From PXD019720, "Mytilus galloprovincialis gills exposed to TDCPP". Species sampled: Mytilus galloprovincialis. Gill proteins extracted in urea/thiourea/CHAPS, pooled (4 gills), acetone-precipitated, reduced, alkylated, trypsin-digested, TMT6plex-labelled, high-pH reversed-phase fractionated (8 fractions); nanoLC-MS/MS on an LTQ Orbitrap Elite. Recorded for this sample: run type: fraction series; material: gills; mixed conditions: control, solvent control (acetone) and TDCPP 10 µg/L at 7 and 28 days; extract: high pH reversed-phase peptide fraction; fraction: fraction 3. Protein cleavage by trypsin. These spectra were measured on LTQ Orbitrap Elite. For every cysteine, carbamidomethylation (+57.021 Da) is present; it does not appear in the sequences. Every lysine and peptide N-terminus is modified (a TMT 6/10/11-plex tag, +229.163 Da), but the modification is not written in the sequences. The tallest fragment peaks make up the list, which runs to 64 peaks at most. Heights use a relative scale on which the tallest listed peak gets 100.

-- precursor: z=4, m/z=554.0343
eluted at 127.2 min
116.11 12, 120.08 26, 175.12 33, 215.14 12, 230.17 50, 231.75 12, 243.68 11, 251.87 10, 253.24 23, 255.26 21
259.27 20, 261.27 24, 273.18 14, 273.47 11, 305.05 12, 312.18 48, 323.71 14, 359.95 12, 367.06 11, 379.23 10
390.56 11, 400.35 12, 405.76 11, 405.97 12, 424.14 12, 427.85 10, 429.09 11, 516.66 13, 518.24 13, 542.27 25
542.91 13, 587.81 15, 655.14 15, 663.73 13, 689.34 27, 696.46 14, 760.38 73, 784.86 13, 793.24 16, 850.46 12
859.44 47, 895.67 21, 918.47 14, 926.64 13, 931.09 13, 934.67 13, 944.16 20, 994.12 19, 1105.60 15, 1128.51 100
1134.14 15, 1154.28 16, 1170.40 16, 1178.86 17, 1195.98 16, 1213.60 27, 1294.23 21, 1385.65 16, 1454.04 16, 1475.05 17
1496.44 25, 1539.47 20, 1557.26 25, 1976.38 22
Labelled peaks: y1 +R (175.12); y2 +H (312.18); y4 +TE (542.27); y5 +F (689.34); y6 +A (760.38); y7 +V (859.44); b8 (1128.51); imm(F) (120.08); intact tag (230.17)
Plausible peptides:
* DRPDEDGNLLVAFTEHR, 0.90
Modified residues: only the fixed ones
Elemental formula: C92[13C]4H150N27[15N]O32
Precursor mass error: +0.2 ppm
Intensity explained: 34%
Bond coverage: 7 of 16
Protein match: Sulfhydryl light chain (MGAL_10B030682, A0A8B6HRK0)
Species: Mytilus galloprovincialis
Residues the ladder does not order: D1-N8, T14-E15